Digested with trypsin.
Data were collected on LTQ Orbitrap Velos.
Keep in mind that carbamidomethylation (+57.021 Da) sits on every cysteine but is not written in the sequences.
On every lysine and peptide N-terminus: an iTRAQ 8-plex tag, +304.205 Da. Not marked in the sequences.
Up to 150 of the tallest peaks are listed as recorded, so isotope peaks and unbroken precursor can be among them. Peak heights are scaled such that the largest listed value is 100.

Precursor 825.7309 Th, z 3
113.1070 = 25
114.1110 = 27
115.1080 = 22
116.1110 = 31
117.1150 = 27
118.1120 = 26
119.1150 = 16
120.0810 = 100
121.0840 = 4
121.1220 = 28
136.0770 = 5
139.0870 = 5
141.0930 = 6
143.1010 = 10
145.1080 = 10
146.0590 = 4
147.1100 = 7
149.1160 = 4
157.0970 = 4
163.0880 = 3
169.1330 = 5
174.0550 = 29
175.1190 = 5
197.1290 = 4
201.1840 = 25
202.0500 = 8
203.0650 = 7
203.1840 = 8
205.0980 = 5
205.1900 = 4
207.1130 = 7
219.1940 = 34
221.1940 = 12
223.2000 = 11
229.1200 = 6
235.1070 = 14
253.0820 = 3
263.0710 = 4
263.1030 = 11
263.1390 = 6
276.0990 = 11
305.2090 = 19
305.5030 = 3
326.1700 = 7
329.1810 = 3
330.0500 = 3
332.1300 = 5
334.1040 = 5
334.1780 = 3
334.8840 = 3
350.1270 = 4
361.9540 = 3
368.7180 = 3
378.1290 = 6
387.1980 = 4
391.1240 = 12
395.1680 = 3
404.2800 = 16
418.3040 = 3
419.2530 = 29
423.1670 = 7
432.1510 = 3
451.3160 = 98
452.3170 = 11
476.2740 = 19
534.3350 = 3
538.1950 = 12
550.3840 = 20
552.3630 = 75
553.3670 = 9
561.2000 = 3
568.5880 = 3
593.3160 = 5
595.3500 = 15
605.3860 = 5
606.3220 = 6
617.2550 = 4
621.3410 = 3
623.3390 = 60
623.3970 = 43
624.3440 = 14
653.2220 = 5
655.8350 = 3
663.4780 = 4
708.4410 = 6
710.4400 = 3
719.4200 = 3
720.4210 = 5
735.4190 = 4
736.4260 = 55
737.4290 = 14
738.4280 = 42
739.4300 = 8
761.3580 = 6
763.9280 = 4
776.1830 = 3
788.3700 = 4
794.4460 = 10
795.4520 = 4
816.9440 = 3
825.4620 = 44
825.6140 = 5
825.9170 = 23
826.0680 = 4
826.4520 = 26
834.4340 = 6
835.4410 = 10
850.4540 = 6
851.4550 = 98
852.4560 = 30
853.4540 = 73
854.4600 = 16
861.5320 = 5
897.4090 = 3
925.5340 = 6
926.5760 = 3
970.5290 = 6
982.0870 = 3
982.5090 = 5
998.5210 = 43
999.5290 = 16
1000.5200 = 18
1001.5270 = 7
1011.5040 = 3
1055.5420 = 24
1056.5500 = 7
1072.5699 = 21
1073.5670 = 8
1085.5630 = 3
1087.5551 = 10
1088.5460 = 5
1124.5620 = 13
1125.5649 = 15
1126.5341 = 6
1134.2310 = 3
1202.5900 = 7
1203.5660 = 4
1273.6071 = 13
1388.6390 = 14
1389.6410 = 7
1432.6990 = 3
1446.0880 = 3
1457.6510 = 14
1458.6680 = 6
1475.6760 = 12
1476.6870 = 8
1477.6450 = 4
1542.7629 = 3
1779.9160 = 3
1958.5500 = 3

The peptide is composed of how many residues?
Peptide length = 16 residues.

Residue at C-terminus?
Lysine, symbol K.

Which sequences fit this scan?
NGFIDFGW[Dioxidation]DSFDDATK
Probability: 90%

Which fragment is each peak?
[(451.3160, "y1"), (851.4550, "b5"), (552.3630, "y2"), (853.4540, "y5"), (623.3390, "b3"), (736.4260, "b4"), (623.3970, "y3"), (998.5210, "b6"), (738.4280, "y4"), (116.1110, "reporter"), (852.4560, "b5 iso1"), (419.2530, "b1"), (121.1220, "reporter"), (114.1110, "reporter"), (117.1150, "reporter"), (118.1120, "reporter"), (113.1070, "reporter"), (1055.5420, "b7"), (115.1080, "reporter"), (476.2740, "b2"), (305.2090, "tag ion"), (1000.5200, "y6"), (119.1150, "reporter"), (854.4600, "y5 iso1"), (999.5290, "b6 iso1"), (595.3500, "a3"), (1388.6390, "b9"), (737.4290, "b4 iso1"), (624.3440, "b3 iso1"), (235.1070, "internal SF"), (1457.6510, "b10-18"), (1273.6071, "b8"), (538.1950, "internal DFGW[Dioxidation]"), (1475.6760, "b10"), (391.1240, "internal GW[Dioxidation]D"), (263.1030, "internal DF"), (452.3170, "y1 iso1"), (276.0990, "internal GW[Dioxidation]"), (835.4410, "y5-18"), (1087.5551, "y7"), (553.3670, "y2 iso1"), (739.4300, "y4 iso1"), (1476.6870, "b10 iso1"), (1389.6410, "b9 iso1"), (203.0650, "internal DS"), (1202.5900, "y8"), (1001.5270, "y6 iso1"), (207.1130, "internal SF-28"), (1056.5500, "b7 iso1"), (423.1670, "internal FGW[Dioxidation]"), (606.3220, "b3-17"), (378.1290, "internal FDD"), (834.4340, "b5-17"), (970.5290, "a6"), (605.3860, "y3-18"), (334.1040, "internal W[Dioxidation]D"), (720.4210, "y4-18"), (205.0980, "internal GF"), (982.5090, "y6-18")]

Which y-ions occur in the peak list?
y1, y2, y3, y4, y5, y6, y7 and y8.

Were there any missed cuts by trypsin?
Missed cleavages: none.